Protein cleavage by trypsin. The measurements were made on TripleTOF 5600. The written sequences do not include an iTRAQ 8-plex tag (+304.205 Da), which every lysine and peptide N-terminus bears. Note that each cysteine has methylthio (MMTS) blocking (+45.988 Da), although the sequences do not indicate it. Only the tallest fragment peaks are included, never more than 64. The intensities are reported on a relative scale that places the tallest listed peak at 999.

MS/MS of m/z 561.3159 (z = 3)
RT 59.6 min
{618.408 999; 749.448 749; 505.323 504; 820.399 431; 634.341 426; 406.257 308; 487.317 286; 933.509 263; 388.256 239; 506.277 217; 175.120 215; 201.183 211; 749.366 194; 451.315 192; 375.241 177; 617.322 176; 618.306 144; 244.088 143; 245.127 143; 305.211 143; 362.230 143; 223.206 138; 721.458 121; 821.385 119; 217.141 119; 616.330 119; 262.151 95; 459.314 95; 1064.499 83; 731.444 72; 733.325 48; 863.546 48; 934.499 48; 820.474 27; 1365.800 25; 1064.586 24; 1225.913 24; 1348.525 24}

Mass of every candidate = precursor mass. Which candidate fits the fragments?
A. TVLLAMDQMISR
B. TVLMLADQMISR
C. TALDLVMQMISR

B

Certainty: 0.99
Peaks accounted for:
  175.120 y(1)
  245.127 y(2)-NH3
  262.151 y(2)
  305.211 tag ion
  375.241 y(3)
  406.257 b(1)
  487.317 b(2)-H2O
  505.323 b(2)
  506.277 y(4)
  616.330 y(5)-H2O
  618.408 b(3)
  634.341 y(5)
  721.458 a(4)
  731.444 b(4)-H2O
  749.366 y(6)
  749.448 b(4)
  820.399 y(7)